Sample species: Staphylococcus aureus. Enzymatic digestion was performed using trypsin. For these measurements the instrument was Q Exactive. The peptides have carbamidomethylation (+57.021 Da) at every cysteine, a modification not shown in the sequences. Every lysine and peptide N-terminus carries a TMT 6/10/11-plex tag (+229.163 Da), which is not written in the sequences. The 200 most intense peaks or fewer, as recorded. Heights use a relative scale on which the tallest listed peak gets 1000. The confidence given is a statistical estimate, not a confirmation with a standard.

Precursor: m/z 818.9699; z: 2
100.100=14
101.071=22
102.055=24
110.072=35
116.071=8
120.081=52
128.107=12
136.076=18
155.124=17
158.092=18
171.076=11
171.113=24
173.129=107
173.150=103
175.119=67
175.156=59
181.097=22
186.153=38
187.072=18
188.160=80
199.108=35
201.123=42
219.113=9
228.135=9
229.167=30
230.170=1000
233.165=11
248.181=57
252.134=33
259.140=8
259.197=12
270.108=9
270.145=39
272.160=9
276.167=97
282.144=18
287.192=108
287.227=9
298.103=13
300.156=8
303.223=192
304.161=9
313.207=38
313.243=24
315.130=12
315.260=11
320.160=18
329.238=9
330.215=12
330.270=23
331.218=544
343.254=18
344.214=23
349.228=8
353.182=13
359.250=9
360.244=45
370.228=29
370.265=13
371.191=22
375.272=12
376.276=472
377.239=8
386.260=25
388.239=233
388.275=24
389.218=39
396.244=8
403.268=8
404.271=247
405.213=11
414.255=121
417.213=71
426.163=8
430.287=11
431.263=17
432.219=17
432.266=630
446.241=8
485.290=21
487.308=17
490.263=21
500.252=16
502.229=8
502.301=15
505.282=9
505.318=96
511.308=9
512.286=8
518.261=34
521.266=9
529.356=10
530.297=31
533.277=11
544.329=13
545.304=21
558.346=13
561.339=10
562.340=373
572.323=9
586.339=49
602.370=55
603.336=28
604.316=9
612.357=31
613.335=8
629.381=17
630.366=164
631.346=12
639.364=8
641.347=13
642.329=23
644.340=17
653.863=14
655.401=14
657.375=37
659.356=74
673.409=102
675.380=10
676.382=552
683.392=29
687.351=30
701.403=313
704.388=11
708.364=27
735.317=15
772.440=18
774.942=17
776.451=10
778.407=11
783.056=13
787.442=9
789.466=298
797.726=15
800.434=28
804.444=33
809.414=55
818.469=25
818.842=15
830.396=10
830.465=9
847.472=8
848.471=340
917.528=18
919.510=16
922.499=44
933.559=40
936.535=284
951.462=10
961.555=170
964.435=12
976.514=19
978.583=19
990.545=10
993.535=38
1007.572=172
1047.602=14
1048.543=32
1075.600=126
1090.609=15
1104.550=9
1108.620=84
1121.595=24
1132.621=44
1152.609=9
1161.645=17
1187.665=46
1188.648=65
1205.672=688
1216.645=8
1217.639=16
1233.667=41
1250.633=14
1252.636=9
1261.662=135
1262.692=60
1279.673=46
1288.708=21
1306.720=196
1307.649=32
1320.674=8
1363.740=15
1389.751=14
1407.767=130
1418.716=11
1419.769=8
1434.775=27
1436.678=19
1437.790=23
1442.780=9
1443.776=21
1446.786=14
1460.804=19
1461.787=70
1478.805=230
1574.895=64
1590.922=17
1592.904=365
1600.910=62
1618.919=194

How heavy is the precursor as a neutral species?
With 1.00728 as the proton mass, (m/z − 1.00728) × 2 = 1635.925 Da.

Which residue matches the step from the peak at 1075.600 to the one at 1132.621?
The observed gap, 57.021, agrees with the residue mass of glycine (G), 57.021.

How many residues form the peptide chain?
It has 11 residues.

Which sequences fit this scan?
TTPTAFINGEK
Estimated probability: 0.99
Alternative assignments: none found

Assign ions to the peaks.
102.055 [E immonium], 120.081 [F immonium], 171.113 [int. TP-CO], 181.097 [int. TP-H2O], 187.072 [int. GE], 199.108 [int. TP], 219.113 [int. AF], 228.135 [int. IN], 230.170 [cleaved tag], 252.134 [int. PTA-H2O], 270.145 [int. PTA], 282.144 [int. TPT-H2O], 300.156 [int. TPT], 303.223 [a1], 320.160 [int. TAF], 331.218 [b1], 359.250 [y1-NH3], 371.191 [int. TPTA], 376.276 [y1], 404.271 [a2], 414.255 [b2-H2O], 417.213 [int. PTAF], 432.266 [b2], 446.241 [int. AFIN], 487.308 [y2-H2O], 505.318 [y2], 511.308 [b3-H2O], 530.297 [int. PTAFI], 544.329 [y3-H2O], 562.340 [y3], 602.370 [a4], 603.336 [y9²⁺], 612.357 [b4-H2O], 630.366 [b4], 644.340 [int. PTAFIN], 653.863 [y10²⁺], 659.356 [y4-NH3], 673.409 [a5], 676.382 [y4], 683.392 [b5-H2O], 701.403 [b5], 772.440 [y5-NH3], 789.466 [y5], 830.465 [b6-H2O], 848.471 [b6], 919.510 [y6-NH3], 933.559 [a7], 936.535 [y6], 961.555 [b7], 990.545 [y7-NH3], 1007.572 [y7], 1047.602 [a8], 1075.600 [b8], 1090.609 [y8-H2O], 1108.620 [y8], 1132.621 [b9], 1187.665 [y9-H2O], 1188.648 [y9-NH3], 1205.672 [y9], 1233.667 [a10], 1261.662 [b10], 1288.708 [y10-H2O], 1306.720 [y10]

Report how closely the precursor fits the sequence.
The mass error is +0.9 ppm, as the calculated m/z is 818.9692.

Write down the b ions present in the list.
b1, b2, b4, b5, b6, b7, b8, b9 and b10.

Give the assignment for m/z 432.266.
Peak m/z 432.266 -> b2: the first 2 residues (TT), charge 1+.